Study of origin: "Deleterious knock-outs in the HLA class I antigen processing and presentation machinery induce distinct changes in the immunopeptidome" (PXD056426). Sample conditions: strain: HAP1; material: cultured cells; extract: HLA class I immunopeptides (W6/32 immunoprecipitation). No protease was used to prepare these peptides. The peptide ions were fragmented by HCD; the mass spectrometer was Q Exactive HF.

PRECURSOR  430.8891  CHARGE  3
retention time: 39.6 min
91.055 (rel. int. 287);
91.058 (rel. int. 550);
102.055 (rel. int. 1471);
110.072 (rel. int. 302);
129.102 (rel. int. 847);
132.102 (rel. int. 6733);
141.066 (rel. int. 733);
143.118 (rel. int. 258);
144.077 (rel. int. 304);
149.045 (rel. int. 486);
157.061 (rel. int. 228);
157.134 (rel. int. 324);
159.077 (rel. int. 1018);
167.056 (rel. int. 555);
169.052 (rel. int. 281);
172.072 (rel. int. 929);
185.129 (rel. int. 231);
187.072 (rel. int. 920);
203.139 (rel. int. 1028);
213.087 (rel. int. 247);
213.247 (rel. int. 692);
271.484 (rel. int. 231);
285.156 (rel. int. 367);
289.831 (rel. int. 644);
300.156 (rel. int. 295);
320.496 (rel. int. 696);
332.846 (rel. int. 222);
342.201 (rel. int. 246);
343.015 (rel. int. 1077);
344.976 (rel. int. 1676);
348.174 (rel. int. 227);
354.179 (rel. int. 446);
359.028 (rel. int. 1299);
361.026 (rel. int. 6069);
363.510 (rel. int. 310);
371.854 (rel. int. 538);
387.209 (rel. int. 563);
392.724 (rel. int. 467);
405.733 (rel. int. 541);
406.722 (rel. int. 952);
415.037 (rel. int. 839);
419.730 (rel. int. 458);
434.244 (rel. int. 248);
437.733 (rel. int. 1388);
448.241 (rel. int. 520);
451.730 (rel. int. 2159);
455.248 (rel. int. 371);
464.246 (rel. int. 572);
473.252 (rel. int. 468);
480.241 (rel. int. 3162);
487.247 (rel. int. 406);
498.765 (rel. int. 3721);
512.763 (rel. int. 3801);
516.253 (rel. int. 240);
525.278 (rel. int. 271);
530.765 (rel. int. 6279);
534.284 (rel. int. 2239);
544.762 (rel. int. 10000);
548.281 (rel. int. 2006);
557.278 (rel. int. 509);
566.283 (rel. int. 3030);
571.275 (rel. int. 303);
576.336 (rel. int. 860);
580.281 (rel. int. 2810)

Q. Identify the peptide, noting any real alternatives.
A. GEARLREM(ox)EAL, very high, 99%

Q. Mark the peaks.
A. Imm-E 102.06, y1 132.10, a2 159.08, y2-H2O 185.13, b2 187.07, y2 203.14, b6++ 342.20, b7++ 406.72, b8++ 480.24, b9++ 544.76, b10-H2O++ 571.28, b10++ 580.28